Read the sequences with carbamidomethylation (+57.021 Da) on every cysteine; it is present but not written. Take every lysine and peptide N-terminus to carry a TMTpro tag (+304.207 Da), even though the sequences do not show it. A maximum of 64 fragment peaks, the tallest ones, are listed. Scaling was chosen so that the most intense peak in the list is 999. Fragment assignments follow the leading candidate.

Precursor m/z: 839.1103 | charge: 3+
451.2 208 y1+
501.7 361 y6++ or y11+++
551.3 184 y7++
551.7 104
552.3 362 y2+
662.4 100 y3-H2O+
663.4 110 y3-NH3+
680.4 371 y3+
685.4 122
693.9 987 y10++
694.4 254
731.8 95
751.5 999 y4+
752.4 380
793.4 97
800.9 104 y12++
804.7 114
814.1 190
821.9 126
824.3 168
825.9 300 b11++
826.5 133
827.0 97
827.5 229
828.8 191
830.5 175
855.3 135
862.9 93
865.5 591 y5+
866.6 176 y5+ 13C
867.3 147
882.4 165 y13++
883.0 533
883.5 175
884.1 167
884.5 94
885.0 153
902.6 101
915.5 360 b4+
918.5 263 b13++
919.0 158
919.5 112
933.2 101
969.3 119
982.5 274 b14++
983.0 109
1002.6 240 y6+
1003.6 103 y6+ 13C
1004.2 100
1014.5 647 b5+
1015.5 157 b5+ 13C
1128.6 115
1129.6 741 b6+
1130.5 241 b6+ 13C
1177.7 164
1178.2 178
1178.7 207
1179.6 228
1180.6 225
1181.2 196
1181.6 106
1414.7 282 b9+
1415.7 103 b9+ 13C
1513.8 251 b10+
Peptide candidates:
1. FNWYVDGVEVHNAQTK - 99%
Formula: C103[13C]14H173N25[15N]4O32
Precursor error: -2.5 ppm
Bonds covered: 11 of 15

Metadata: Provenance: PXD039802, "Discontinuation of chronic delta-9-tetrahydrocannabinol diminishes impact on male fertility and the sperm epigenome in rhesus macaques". Species sampled: Macaca mulatta. Experimental condition: run type: fraction series; material: seminal fluid; mixed conditions: pre-THC, moderate THC, heavy THC and post-discontinuation samples plus pooled reference. Digestion was done with trypsin. Tandem mass spectra were obtained on Orbitrap Fusion. MS2 resolution: low (0.5 m/z tolerance).